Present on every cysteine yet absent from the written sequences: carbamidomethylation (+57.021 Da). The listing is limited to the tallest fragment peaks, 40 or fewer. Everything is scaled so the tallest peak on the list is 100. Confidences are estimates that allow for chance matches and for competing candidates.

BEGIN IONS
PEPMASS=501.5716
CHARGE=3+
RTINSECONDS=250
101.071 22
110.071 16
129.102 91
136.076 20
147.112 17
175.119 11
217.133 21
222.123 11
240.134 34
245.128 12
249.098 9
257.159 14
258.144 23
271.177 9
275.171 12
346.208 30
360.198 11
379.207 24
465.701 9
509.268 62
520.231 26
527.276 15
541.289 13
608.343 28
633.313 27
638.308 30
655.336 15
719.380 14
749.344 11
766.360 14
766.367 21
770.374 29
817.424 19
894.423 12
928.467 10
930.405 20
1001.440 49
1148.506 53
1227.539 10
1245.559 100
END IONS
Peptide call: EKPFACHLCGQR 99%
Formula: C63H99N21O18S2
Calculated mass: 1501.6918 Da
Precursor error: +0.8 ppm
Backbone bonds with an ion: 9 of 11
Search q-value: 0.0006
Observed mass: 1501.693 Da
Fragment assignments: Q immonium at 101.071, H immonium at 110.071, y(1) at 175.119, internal-PF-CO at 217.133, b(2)-H2O at 240.134, internal-PF at 245.128, b(2) at 258.144, y(3) at 360.198, y(7)^2 at 465.701, y(4) at 520.231, y(5) at 633.313, y(6) at 770.374, y(7) at 930.405, y(8) at 1001.440, y(9) at 1148.506, y(10) at 1245.559

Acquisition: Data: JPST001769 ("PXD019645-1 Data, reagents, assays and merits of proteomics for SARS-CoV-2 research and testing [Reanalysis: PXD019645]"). The proteins were cleaved with trypsin. Spectrometer: Orbitrap Fusion Lumos.